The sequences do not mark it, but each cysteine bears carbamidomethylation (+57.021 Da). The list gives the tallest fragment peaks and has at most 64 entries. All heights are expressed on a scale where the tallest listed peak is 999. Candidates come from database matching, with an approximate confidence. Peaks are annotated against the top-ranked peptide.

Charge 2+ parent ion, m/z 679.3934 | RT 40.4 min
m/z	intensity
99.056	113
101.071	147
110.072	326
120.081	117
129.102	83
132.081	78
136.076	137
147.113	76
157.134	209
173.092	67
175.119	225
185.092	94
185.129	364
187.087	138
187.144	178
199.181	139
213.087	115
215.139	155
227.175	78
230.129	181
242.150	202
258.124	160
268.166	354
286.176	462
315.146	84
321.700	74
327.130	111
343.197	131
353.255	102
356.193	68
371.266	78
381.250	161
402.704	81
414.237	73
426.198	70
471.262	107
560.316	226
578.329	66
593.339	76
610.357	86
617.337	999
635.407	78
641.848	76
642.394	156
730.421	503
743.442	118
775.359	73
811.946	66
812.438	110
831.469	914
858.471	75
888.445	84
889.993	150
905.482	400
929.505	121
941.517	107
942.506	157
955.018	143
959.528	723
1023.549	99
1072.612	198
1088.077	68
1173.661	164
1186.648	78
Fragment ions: 101.071 imm Q, 157.134 a2, 173.092 int. AT, 175.119 y1, 185.129 b2, 187.144 int. TL-CO, 215.139 int. TL, 242.150 int. LQ, 268.166 b3-H2O, 286.176 b3, 343.197 int. TLQ, 381.250 b4-H2O, 414.237 int. ATLQ, 471.262 y10-H2O(2+), 560.316 y6, 578.329 y12-H2O(2+), 610.357 b6-H2O, 617.337 y7, 730.421 y8, 831.469 y9, 941.517 y10-H2O, 942.506 y10-NH3, 959.528 y10, 1072.612 y11, 1173.661 y12
Likeliest peptide: IATLQTLGGSGALR, 99%
Modified residues: none
Elemental formula: C58H104N18O19
Error: -0.2 ppm
Bond coverage: 8 of 13
Protein's organism: Cupriavidus necator
Observed mass: 1356.772 Da
Order taken from the database: I1-A2, G9-L13
Apparently also in the isolation window: AWGVVSHLSAVADTPELRK [z=3] - 147.113 y1, 258.124 b2, 315.146 b3, 642.394 y5, 743.442 y6, 858.471 y7, 929.505 y8, 1186.648 y11

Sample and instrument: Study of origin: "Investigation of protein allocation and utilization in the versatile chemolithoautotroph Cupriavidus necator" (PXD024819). The specimen is from Cupriavidus necator H16. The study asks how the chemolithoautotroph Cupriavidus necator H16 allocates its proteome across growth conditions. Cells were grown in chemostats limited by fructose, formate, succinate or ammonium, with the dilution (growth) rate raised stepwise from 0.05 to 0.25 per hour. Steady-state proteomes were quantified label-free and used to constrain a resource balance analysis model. Conditions of this sample: strain: H16 (DSM 428); genome: GCA_000009285.2; material: whole cells; setting: chemostat steady state; medium: minimal medium, ammonium limitation (fructose carbon source); dilution rate: 0.25 per hour. Digestion: trypsin. MS/MS on Q Exactive HF, fragmentation by HCD.